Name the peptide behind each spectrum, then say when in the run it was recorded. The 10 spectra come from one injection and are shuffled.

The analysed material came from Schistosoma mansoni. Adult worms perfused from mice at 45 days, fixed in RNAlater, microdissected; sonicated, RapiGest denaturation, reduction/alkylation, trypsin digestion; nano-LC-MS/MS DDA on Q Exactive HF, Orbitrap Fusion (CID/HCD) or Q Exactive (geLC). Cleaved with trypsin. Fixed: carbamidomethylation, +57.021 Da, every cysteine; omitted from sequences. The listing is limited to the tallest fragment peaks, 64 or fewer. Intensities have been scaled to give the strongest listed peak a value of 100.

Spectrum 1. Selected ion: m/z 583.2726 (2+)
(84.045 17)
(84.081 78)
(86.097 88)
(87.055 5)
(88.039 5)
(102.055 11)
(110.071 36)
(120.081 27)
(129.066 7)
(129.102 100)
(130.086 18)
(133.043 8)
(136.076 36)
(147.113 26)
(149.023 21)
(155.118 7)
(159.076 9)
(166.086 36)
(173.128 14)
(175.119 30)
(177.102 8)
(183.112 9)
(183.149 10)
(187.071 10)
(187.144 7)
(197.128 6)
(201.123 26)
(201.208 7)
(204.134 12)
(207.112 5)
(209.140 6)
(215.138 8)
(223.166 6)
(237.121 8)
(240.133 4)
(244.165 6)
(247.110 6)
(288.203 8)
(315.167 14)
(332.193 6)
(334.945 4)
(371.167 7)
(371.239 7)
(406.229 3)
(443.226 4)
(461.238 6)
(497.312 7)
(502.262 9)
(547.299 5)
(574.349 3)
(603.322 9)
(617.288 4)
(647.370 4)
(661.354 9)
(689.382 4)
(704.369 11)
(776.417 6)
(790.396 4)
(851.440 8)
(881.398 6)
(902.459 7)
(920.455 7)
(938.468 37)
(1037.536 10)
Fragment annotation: y1 at 147.113, y2 at 204.134, y3 at 332.193, y4 at 461.238, y6 at 661.354, y7 at 790.396, b2 at 247.110, y1-H2O at 129.102, y1-NH3 at 130.086, y3-NH3 at 315.167, y4-H2O at 443.226, b2-CH4SO at 183.112, E-H2O immonium at 84.045, K-NH3 immonium at 84.081, L/I immonium at 86.097, E immonium at 102.055
Best match: VM(+15.99)EESIEQGK
P(correct): 99%
Probably mixed in: KVSFTGSVAGGR (2+), giving y1 at 175.119, y7 at 603.322, y8 at 704.369, y9 at 851.440, y10 at 938.468, y11 at 1037.536
RT (min): 28.4

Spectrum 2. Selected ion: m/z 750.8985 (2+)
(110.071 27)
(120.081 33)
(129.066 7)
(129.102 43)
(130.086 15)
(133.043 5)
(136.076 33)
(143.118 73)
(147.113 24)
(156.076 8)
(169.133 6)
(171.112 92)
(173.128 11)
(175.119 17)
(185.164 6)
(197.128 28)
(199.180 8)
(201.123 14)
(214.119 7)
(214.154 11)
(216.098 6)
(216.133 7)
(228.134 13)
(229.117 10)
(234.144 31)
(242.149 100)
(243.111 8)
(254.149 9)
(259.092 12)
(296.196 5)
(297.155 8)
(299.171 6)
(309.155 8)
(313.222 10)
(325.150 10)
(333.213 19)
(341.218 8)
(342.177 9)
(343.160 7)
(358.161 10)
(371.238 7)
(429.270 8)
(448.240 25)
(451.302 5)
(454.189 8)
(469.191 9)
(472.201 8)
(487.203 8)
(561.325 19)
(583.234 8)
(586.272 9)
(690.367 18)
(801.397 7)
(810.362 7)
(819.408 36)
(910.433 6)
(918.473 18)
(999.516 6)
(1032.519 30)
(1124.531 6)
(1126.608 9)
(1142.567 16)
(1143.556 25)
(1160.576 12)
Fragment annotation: y1 at 147.113, y2 at 234.144, y3 at 333.213, y4 at 448.240, y5 at 561.325, y6 at 690.367, y7 at 819.408, y8 at 918.473, y9 at 1032.519, y10 at 1160.576, b2 at 171.112, b3 at 242.149, b4 at 341.218, y1-H2O at 129.102, y1-NH3 at 130.086, y2-H2O at 216.133, y7-H2O at 801.397, y10-H2O at 1142.567, y10-NH3 at 1143.556, a2 at 143.118, a3 at 214.154, a4 at 313.222, VE-CO internal at 201.123, NV internal at 214.119, VQ internal at 228.134, VE internal at 229.117, EE internal at 259.092, AVQ internal at 299.171, NVE-H2O internal at 325.150, VQN internal at 342.177, NVE internal at 343.160, VEE internal at 358.161, NVEE internal at 472.201, EELD internal at 487.203
Best match: GLAVQNVEELDVSK
P(correct): 99%
RT (min): 97.1

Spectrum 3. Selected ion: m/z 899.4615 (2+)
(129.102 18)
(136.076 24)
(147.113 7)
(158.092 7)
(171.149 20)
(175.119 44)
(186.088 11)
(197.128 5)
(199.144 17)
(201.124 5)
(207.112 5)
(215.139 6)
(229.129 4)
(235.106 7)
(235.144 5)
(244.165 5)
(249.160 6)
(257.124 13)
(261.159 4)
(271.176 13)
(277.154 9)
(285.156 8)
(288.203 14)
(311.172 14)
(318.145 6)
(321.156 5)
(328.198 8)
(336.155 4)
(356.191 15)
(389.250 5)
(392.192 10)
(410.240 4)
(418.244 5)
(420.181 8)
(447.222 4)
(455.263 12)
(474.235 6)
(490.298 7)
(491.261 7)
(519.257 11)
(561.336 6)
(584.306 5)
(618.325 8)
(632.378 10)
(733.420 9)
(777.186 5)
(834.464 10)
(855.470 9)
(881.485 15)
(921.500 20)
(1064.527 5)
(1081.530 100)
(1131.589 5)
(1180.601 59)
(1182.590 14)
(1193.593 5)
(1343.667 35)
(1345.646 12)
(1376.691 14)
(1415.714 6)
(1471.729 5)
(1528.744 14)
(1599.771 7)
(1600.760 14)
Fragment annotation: y1 at 175.119, y2 at 288.203, y3 at 389.250, y4 at 490.298, y5 at 561.336, y6 at 632.378, y7 at 733.420, y8 at 834.464, y9 at 921.500, y10 at 1081.530, y11 at 1180.601, y12 at 1343.667, y14 at 1471.729, y15 at 1528.744, y16 at 1599.771, b2 at 199.144, b6 at 455.263, b7 at 618.325, y1-NH3 at 158.092, y2-NH3 at 271.176, a2 at 171.149, AGG internal at 186.088, TI-H2O internal at 197.128, AY-CO internal at 207.112, TI internal at 215.139, AY internal at 235.106, AGGA internal at 257.124, VAGG internal at 285.156, Y immonium at 136.076
Best match: VVAGGAYVCSTTAATTIR
P(correct): 99%
RT (min): 78.8

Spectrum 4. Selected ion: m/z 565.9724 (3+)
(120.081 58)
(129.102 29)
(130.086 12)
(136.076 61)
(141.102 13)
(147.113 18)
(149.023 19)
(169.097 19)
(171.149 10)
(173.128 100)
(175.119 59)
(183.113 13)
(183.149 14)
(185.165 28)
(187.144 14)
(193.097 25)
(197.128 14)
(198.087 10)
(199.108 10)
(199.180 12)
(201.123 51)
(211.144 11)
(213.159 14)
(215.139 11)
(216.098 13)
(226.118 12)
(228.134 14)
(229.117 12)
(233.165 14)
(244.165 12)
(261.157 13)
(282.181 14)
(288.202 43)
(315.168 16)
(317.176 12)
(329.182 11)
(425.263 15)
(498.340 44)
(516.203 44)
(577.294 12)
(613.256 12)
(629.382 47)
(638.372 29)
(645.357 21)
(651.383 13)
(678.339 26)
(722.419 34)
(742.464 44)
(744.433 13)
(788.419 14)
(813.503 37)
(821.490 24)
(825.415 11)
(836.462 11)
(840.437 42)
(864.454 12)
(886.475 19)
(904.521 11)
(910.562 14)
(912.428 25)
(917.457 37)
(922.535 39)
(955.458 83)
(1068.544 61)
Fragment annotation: y1 at 175.119, y2 at 288.202, y3 at 425.263, y5 at 638.372, y7 at 840.437, y8 at 955.458, y9 at 1068.544, b2 at 201.123, b2-H2O at 183.113, a2 at 173.128, NTV internal at 315.168, LNT internal at 329.182
Best match: SLLNTVIDSDNVHLR
P(correct): 99%
RT (min): 119.1

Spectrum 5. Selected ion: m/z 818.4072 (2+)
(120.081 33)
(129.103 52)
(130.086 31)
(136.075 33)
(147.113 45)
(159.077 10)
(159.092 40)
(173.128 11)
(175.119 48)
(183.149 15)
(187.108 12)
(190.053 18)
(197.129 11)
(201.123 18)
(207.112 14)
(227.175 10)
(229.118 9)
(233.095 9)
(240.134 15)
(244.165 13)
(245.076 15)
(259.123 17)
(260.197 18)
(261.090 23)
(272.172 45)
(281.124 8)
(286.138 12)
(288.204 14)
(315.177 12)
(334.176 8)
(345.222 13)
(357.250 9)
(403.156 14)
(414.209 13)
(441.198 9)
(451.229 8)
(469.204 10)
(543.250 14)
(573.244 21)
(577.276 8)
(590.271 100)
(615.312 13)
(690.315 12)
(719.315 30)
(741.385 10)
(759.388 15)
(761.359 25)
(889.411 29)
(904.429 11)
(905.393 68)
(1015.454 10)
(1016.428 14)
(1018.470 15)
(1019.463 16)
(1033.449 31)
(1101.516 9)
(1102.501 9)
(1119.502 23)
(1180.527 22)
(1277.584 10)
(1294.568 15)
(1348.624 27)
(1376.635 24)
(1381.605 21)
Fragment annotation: y1 at 147.113, y2 at 260.197, b4 at 414.209, b5 at 543.250, b6 at 690.315, b7 at 761.359, b8 at 889.411, b9 at 1018.470, b10 at 1119.502, b12 at 1376.635, y1-H2O at 129.103, y1-NH3 at 130.086, b10-H2O at 1101.516, b10-NH3 at 1102.501, a12 at 1348.624, F immonium at 120.081, W immonium at 159.092
Best match: RAADEFAQETWAIK
P(correct): 99%
RT (min): 88.5

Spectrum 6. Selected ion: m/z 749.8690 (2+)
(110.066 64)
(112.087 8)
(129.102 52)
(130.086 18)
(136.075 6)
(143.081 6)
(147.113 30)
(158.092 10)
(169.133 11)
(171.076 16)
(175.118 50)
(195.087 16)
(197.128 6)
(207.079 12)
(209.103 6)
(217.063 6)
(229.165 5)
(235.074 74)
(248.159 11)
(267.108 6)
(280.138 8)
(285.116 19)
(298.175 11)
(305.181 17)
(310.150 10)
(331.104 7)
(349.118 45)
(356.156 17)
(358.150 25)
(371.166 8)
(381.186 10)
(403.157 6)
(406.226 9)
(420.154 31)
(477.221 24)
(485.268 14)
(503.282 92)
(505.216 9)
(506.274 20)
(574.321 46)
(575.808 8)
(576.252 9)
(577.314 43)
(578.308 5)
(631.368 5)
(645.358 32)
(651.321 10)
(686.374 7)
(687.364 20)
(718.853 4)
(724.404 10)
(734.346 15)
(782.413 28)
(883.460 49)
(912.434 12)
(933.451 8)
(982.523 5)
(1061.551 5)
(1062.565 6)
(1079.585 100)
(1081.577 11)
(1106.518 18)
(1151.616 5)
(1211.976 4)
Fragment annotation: y1 at 147.113, y2 at 248.159, y3 at 305.181, y4 at 406.226, y5 at 503.282, y6 at 574.321, y7 at 645.358, y8 at 782.413, y9 at 883.460, y10 at 982.523, y11 at 1079.585, y12²⁺ at 575.808, b2 at 235.074, b3 at 349.118, b4 at 420.154, y1-H2O at 129.102, y1-NH3 at 130.086, y5-H2O at 485.268, y11-NH3 at 1062.565, b2-CH4SO at 171.076, b2-H2O at 217.063, b3-CH4SO at 285.116, b3-H2O at 331.104, b4-CH4SO at 356.156, a2 at 207.079, AA internal at 143.081, PV-CO internal at 169.133, PV internal at 197.128, HA internal at 209.103, HAA internal at 280.138, PVT internal at 298.175, THA internal at 310.150, THAA internal at 381.186, PVTHA internal at 506.274
Best match: M(+15.99)SNAPVTHAAPTGTK
P(correct): 99%
RT (min): 15.6

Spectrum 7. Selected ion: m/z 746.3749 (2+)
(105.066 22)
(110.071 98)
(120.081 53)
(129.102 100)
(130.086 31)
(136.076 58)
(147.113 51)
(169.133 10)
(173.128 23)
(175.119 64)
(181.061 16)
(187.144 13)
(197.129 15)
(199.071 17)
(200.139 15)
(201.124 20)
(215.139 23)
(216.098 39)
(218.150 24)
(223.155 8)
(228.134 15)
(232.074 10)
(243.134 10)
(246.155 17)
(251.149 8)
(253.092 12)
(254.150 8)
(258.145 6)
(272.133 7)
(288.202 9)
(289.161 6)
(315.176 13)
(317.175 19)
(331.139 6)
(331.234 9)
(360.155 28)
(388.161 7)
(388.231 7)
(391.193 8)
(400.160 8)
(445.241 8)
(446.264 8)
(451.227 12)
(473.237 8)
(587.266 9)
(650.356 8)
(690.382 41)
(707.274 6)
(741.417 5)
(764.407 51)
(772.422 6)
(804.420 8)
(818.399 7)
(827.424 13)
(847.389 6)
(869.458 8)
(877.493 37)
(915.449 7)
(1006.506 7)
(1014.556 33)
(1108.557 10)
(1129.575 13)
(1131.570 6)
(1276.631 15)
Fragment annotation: y1 at 175.119, y2 at 289.161, y3 at 388.231, y5 at 650.356, y6 at 764.407, y7 at 877.493, y8 at 1014.556, y9 at 1129.575, y10 at 1276.631, b2 at 216.098, y2-NH3 at 272.133, b2-NH3 at 199.071, LN-CO internal at 200.139, HL-CO internal at 223.155, LN internal at 228.134, HL internal at 251.149, DH internal at 253.092, FDH internal at 400.160, H immonium at 110.071, F immonium at 120.081, Y immonium at 136.076
Best match: SQFDHLNYVVNR
P(correct): 90%
RT (min): 74.6

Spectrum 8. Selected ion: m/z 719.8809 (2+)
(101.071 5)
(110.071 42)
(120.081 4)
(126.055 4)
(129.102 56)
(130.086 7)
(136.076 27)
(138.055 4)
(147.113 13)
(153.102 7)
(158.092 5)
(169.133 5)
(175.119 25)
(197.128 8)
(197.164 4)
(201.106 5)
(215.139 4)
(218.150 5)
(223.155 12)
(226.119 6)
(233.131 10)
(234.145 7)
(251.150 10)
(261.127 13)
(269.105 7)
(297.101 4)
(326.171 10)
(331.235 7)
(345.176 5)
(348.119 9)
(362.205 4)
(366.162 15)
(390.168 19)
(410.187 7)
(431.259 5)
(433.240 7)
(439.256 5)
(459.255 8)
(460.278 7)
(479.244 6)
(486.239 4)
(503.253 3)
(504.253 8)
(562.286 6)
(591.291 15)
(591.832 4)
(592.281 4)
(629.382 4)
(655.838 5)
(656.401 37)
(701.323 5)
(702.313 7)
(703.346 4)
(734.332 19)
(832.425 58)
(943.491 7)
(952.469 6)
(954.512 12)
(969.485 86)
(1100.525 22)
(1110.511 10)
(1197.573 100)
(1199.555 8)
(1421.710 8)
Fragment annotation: y1 at 175.119, y4 at 504.253, y5 at 591.291, y7 at 832.425, y8 at 969.485, y9 at 1100.525, y10 at 1197.573, y11²⁺ at 655.838, y1-NH3 at 158.092, y4-H2O at 486.239, y6-H2O at 701.323, y6-NH3 at 702.313, y8-NH3 at 952.469, b8-H2O²⁺ at 459.255, HL-CO internal at 223.155, HL internal at 251.150, MH internal at 269.105, PMH internal at 366.162, LPMH internal at 479.244, Q immonium at 101.071, H immonium at 110.071
Best match: KLPMHLQSSQNR
P(correct): 99%
RT (min): 21.5

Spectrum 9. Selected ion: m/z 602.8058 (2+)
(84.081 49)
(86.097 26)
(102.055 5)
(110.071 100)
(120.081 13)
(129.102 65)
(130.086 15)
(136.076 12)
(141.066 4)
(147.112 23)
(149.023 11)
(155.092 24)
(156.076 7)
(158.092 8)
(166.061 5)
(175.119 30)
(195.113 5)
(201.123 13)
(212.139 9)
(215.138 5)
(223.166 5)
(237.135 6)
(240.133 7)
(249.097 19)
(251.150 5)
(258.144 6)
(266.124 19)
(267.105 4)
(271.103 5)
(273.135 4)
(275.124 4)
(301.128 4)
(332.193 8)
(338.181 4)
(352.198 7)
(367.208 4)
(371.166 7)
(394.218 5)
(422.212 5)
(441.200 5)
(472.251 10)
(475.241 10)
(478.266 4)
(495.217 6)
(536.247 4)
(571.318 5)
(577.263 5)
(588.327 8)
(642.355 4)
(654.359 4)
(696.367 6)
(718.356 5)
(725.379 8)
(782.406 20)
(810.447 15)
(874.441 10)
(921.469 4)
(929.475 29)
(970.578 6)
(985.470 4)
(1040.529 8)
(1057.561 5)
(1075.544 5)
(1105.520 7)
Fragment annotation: y1 at 175.119, y2 at 338.181, y3 at 475.241, y4 at 588.327, y5 at 725.379, y6 at 782.406, y7 at 929.475, y8 at 1057.561, y1-NH3 at 158.092, y8-NH3 at 1040.529, b2-CH4SO at 212.139, K-NH3 immonium at 84.081, L/I immonium at 86.097, H immonium at 110.071, F immonium at 120.081, Y immonium at 136.076
Best match: M(+15.99)KFGHLHYR
P(correct): 99%
RT (min): 19.0

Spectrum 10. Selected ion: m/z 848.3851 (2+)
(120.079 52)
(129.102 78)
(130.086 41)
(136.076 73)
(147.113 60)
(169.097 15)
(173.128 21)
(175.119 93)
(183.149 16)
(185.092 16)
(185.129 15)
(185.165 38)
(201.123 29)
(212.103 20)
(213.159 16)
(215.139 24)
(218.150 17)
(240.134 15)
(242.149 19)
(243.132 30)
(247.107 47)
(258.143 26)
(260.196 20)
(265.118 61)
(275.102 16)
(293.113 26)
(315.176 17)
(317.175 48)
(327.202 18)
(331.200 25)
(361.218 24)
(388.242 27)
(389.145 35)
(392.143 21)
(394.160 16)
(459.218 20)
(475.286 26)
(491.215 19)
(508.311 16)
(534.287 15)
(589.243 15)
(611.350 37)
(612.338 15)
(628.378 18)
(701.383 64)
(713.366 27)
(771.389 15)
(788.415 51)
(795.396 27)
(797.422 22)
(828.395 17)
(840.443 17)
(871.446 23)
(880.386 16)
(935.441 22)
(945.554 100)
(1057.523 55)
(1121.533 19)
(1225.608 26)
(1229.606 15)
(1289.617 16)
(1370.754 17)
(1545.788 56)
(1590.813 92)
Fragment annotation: y1 at 147.113, y4 at 475.286, y6 at 701.383, y7 at 788.415, y8 at 935.441, y9 at 1121.533, y11 at 1289.617, b2 at 293.113, y1-H2O at 129.102, y1-NH3 at 130.086, y2-NH3 at 258.143, y7-NH3 at 771.389, y8-CH4SO at 871.446, b2-H2O at 275.102, b3-H2O at 389.145, a2 at 265.118, PAWM(+15.99)S internal at 589.243, Y immonium at 136.076
Best match: EYNPAWM(+15.99)SPESLQK
P(correct): 99%
RT (min): 84.6